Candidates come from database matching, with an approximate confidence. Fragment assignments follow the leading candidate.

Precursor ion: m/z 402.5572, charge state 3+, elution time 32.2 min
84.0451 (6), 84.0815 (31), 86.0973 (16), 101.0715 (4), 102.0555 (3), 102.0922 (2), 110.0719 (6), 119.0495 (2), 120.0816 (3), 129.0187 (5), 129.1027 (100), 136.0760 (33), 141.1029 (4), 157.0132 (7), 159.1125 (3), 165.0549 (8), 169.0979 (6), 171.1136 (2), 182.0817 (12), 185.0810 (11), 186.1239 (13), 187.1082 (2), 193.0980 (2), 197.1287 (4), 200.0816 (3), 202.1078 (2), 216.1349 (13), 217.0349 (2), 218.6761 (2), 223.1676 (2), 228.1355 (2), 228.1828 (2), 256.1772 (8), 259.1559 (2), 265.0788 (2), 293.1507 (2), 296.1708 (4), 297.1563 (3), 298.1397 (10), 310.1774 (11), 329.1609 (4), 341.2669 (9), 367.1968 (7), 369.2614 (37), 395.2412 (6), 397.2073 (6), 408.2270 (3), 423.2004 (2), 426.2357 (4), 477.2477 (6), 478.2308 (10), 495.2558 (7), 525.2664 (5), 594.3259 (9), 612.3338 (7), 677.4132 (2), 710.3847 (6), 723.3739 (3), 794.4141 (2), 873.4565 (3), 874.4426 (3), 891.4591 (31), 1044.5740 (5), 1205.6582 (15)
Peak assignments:
* 182.0817 = y1
* 310.1774 = y2
* 367.1968 = y3
* 495.2558 = y4
* 594.3259 = y5
* 723.3739 = y6
* 794.4141 = y7
* 891.4591 = y8
* 187.1082 = b2
* 612.3338 = b6
* 293.1507 = y2-NH3
* 477.2477 = y4-H2O
* 478.2308 = y4-NH3
* 873.4565 = y8-H2O
* 874.4426 = y8-NH3
* 169.0979 = b2-H2O
* 159.1125 = a2
* 1205.6582 = parent
* 298.1397 = int PAE
* 397.2073 = int PAEV
* 426.2357 = int KPAE
* 525.2664 = int PAEVQ
* 84.0451 = imm(E-H2O)
* 84.0815 = imm(K-NH3)
* 101.0715 = imm(Q)
* 102.0555 = imm(E)
* 136.0760 = imm(Y)
Call: VSKPAEVQGKY
Posterior probability: 0.99
Mass error: +3.8 ppm | Intensity explained: 44% | Bonds covered: 9 of 10 | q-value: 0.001 | Source protein: Protein salvador homolog 1 (SAV1, Q9H4B6) | Residues whose order the peaks leave open: V1-S2

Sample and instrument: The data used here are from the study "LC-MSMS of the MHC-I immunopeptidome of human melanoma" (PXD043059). Taxon: Homo sapiens. Recorded for this sample: extract: MHC class I immunoprecipitated peptides. The peptides under study were measured in the absence of a protease digestion step. Spectra were acquired on orbitrap.